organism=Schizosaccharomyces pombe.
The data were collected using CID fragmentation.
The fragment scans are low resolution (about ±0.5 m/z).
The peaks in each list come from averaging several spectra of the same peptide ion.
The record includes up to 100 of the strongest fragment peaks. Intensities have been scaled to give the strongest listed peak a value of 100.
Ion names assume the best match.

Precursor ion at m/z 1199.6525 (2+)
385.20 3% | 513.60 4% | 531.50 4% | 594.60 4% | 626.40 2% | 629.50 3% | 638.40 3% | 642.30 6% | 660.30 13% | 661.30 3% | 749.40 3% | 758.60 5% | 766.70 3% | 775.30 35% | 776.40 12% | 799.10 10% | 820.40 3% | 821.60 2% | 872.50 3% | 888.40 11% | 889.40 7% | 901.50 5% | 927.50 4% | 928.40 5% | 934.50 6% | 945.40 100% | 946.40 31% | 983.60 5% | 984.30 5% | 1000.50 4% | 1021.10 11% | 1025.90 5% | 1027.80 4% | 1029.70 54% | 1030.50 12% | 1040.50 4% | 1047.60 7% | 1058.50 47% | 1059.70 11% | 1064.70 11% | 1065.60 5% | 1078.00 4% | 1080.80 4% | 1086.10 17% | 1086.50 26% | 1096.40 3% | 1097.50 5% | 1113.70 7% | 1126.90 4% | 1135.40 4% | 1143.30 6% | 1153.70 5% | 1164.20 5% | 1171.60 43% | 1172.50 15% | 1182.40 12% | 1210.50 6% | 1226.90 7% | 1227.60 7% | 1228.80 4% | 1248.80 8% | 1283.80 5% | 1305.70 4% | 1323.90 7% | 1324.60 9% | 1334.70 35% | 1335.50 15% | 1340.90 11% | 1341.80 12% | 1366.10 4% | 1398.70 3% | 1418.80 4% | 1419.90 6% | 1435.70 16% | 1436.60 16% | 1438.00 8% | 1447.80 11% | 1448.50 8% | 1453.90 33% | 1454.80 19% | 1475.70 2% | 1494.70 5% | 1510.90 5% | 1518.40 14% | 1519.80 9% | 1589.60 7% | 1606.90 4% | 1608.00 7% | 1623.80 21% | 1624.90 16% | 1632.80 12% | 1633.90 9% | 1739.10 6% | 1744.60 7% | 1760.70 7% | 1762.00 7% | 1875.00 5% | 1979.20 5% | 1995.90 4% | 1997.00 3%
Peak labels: 660.30 = y5 | 775.30 = y6 +D | 888.40 = y7 +I | 945.40 = y8 +G | 1058.50 = y9 +L | 1171.60 = y10 +L | 1334.70 = y11 +Y | 1447.80 = y12 +L | 1632.80 = y14 +NA | 1029.70 = y18²⁺ | 1086.50 = y19²⁺ +L | 638.40 = b6 | 1064.70 = b10 | 1227.60 = b11 +Y | 1340.90 = b12 +L | 1453.90 = b13 +L | 1510.90 = b14 +G | 1623.80 = b15 +I | 1995.90 = b18 +DEQ | 385.20 = y3-H2O | 642.30 = y5-H2O | 927.50 = y8-H2O | 928.40 = y8-NH3 | 1040.50 = y9-H2O | 749.40 = b7-NH3 | 934.50 = b9-NH3 | 1047.60 = b10-NH3 | 1210.50 = b11-NH3 | 1435.70 = b13-H2O | 1606.90 = b15-NH3 | 661.30 = y5 13C | 776.40 = y6 13C | 889.40 = y7 13C | 946.40 = y8 13C | 1059.70 = y9 13C | 1065.60 = b10 13C | 1172.50 = y10 13C | 1335.50 = y11 13C | 1436.60 = b13-H2O 13C | 1454.80 = b13 13C | 1624.90 = b15 13C | 1633.90 = y14 13C | 1997.00 = b18 13C
Putative IDs:
1. INLPSLQNALYLLGIDEQQQK (0.99)
Modifications: none; Elemental formula: C107H176N28O34; Calculated monoisotopic mass: 2397.2904 Da; Explained intensity: 68%; Protein: Probable phosphoserine phosphatase (SPBC3H7.07c, O74382); Protein positions: 271-291; Order not shown by the fragments: I1-N2, P4-L6, N8-A9, E17-Q18, Q19-K21